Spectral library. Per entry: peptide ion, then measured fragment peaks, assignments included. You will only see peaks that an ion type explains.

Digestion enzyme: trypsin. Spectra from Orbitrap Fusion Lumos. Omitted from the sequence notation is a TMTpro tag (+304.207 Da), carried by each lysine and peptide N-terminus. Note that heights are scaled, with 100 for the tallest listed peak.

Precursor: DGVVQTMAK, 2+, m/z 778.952
305.214|39% intact tag; 420.242|62% b1; 451.320|100% y1; 477.262|18% b2; 522.356|46% y2; 548.337|41% a3; 576.332|75% b3; 653.398|37% y3; 675.399|43% b4; 754.442|33% y4;
803.456|38% b5; 865.485|12% y5-NH3; 882.501|22% y5; 904.504|27% b6; 981.572|21% y6; 1035.545|16% b7; 1036.542|18% b7 M+1; 1106.586|11% b8; 1137.652|18% y8
Estimated probability: 99%

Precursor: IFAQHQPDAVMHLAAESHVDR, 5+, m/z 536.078
110.071|100% H immonium; 175.119|16% y1; 223.155|9% internal HL-CO; 251.150|8% internal HL; 263.640|12% y4(2+); 266.124|11% internal QH; 269.106|13% internal MH; 284.123|14% internal PDA; 290.146|12% y2; 307.155|16% y5(2+);
362.671|6% y6-H2O(2+); 378.859|14% y10(3+); 383.192|9% internal PDAV; 389.213|37% y3; 390.304|5% a1; 407.195|10% y7(2+); 418.298|26% b1; 442.715|15% y8(2+); 451.264|21% b5(2+); 499.254|10% y9(2+);
506.781|8% b6-NH3(2+); 515.293|60% b6(2+); 526.274|12% y4; 565.366|29% b2; 567.785|16% y10(2+); 613.305|23% y5; 621.333|18% b8(2+); 633.303|6% y11(2+); 636.404|29% b3; 651.289|7% internal PDAVMH;
656.853|25% b9(2+); 706.386|17% b10(2+); 736.467|8% a4; 742.346|14% y6; 764.462|50% b4; 771.904|12% b11(2+); 775.871|6% y14(2+); 813.383|29% y7; 824.394|9% y15(2+); 840.436|3% b12(2+);
866.408|3% y8-H2O; 884.420|49% y8; 901.520|7% b5; 997.502|22% y9; 1029.585|6% b6; 1134.567|7% y10; 1265.605|4% y11
Estimated probability: 99%

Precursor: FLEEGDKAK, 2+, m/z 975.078
305.214|30% intact tag; 424.288|34% a1; 451.319|81% y1; 452.282|100% b1; 522.357|41% y2; 563.859|29% y5(2+); 565.367|51% b2; 628.376|19% y6(2+); 694.407|69% b3; 823.450|58% b4;
954.656|76% y3; 995.498|58% b6; 1126.703|41% y5; 1255.752|17% y6; 1384.796|23% y7; 1385.790|36% y7 M+1; 1497.859|20% y8
Estimated probability: 99%

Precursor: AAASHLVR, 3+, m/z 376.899
110.071|61% H immonium; 175.119|30% y1; 185.165|6% internal LV-CO; 213.160|4% internal LV; 223.155|6% internal HL-CO; 225.098|10% internal SH; 251.150|8% internal HL; 257.160|6% y2-NH3; 262.669|51% y4(2+); 274.187|29% y2;
297.179|4% y5-H2O(2+); 305.214|12% intact tag; 306.185|13% y5(2+); 338.182|9% internal SHL; 348.256|8% a1; 370.245|8% y3-NH3; 371.712|8% b5(2+); 387.271|100% y3; 409.219|4% internal ASHL; 419.295|10% a2;
447.289|89% b2; 490.331|9% a3; 507.305|6% y4-NH3; 518.326|55% b3; 524.330|44% y4; 577.363|9% a4; 587.348|17% b4-H2O; 593.352|11% y5-H2O; 605.358|48% b4; 611.362|37% y5;
664.389|4% y6-H2O; 665.377|1% y6-NH3; 682.399|21% y6; 735.426|4% y7-H2O; 736.413|3% y7-NH3; 742.413|1% b5; 753.436|37% y7
Estimated probability: 99%

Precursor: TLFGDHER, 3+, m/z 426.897
110.071|9% H immonium; 120.081|72% F immonium; 175.119|15% y1; 221.114|15% y3(2+); 253.093|3% internal DH; 267.109|5% internal HE; 278.627|6% y4(2+); 286.150|2% y2-H2O; 298.133|2% y5-H2O(2+); 304.162|13% y2;
305.214|9% intact tag; 307.138|10% y5(2+); 310.115|7% internal GDH; 378.267|10% a1; 380.672|11% y6(2+); 406.262|100% b1; 424.193|7% y3-NH3; 439.155|5% internal GDHE; 441.220|60% y3; 491.351|14% a2;
501.335|12% b2-H2O; 519.346|66% b2; 539.219|2% y4-NH3; 556.247|12% y4; 595.258|6% y5-H2O; 596.242|6% y5-NH3; 613.268|69% y5; 638.419|2% a3; 666.415|3% b3; 723.438|2% b4;
742.327|3% y6-H2O; 743.312|3% y6-NH3; 760.336|33% y6; 838.466|4% b5; 873.420|9% y7
Estimated probability: 99%